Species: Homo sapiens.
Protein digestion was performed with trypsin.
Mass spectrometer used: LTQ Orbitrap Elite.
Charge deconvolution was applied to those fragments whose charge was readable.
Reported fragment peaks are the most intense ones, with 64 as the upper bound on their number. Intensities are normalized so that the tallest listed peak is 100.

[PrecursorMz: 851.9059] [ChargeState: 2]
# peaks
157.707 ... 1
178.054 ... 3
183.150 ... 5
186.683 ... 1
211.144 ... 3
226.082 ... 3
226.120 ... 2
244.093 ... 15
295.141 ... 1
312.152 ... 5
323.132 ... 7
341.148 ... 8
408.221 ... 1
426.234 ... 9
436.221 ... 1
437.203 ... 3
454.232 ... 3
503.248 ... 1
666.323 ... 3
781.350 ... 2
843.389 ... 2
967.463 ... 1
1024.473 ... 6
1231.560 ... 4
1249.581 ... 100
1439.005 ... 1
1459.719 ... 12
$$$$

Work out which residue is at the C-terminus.
Lysine (K)

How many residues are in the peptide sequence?
Number of residues: 15.

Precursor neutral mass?
1701.797 Da, from (m/z − 1.00728) × 2.

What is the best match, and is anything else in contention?
ENPLPQGSVDYNNQK
Confidence in the match: firm, 99%
Other contenders: n/a

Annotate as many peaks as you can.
{"183.150": "internal PL-CO", "211.144": "internal PL", "226.082": "b2-H2O", "226.120": "internal PQ", "244.093": "b2", "323.132": "b3-H2O", "341.148": "b3", "426.234": "a4", "436.221": "b4-H2O", "437.203": "b4-NH3", "454.232": "b4", "666.323": "y5", "781.350": "y6", "843.389": "p-NH3^2", "967.463": "y8", "1024.473": "y9", "1231.560": "y11-H2O", "1249.581": "y11", "1459.719": "y13"}

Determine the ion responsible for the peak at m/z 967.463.
m/z 967.463 is identified as y8, representing the last 8 residues (SVDYNNQK), charge 1+.

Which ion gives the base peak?
mz=1249.581; ion=y11; description=the last 11 residues (PQGSVDYNNQK), charge 1+

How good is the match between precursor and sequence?
Using the theoretical m/z of 851.9052, one obtains an error of +0.8 ppm.